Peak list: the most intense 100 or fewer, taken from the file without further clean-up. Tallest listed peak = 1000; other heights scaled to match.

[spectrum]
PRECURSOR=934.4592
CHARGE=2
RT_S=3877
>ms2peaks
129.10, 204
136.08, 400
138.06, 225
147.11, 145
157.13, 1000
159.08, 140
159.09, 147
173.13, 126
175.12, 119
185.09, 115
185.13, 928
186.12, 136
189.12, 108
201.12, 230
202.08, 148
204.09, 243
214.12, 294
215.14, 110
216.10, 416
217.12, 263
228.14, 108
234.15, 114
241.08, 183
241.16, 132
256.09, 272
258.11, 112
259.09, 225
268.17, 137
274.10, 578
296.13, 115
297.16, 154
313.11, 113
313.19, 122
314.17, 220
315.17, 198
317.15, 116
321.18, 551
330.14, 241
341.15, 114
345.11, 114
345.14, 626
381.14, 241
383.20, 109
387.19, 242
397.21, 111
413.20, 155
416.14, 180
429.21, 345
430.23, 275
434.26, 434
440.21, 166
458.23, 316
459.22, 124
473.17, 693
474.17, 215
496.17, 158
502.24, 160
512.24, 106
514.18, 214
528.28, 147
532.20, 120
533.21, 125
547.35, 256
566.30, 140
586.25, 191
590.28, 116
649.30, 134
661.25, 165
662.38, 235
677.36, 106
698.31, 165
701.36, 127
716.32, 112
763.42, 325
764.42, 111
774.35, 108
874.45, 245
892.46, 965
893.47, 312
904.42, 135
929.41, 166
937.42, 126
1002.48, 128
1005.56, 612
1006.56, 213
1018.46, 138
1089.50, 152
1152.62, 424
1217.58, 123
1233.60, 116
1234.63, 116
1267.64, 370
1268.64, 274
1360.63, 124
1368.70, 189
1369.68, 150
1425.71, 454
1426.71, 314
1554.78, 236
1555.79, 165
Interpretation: AIEEGTDFIETDILSSK
P(correct): 99%
Other contenders: none
Molecular formula: C81H130N18O32; Theoretical neutral mass: 1866.9099 Da; Precursor error: -3.2 ppm; Backbone bonds with an ion: 15 of 16; Neutral mass: 1866.904 Da
Assignments: 157.13 a(2) | 892.46 y(8) | 185.13 b(2) | 1005.56 y(9) | 274.10 int. GTD | 321.18 y(3) | 1425.71 y(13) | 434.26 y(4) | 1152.62 y(10) | 1267.64 y(11) | 763.42 y(7) | 1426.71 y(13) iso1 | 893.47 y(8) iso1 | 1268.64 y(11) iso1 | 256.09 int. GTD-H2O | 217.12 y(2)-NH3 | 547.35 y(5) | 874.45 y(8)-H2O | 1554.78 y(14) | 662.38 y(6) | 314.17 b(3) | 1006.56 y(9) iso1 | 129.10 y(1)-H2O | 1368.70 y(12) | 1555.79 y(14) iso1 | 698.31 b(7)-H2O | 147.11 y(1) | 234.15 y(2) | 716.32 b(7) | 764.42 y(7) iso1

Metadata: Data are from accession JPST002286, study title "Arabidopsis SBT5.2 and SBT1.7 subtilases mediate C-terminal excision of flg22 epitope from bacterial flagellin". Sample details: organism: Arabidopsis thaliana; strain: Columbia; material: submerged culture medium; genotype: wild type; medium: B5 liquid medium with 1% sucrose; extract: Lys-C/trypsin digest. The peptides come from proteins digested with trypsin. Which instrument and fragmentation? Q Exactive and HCD.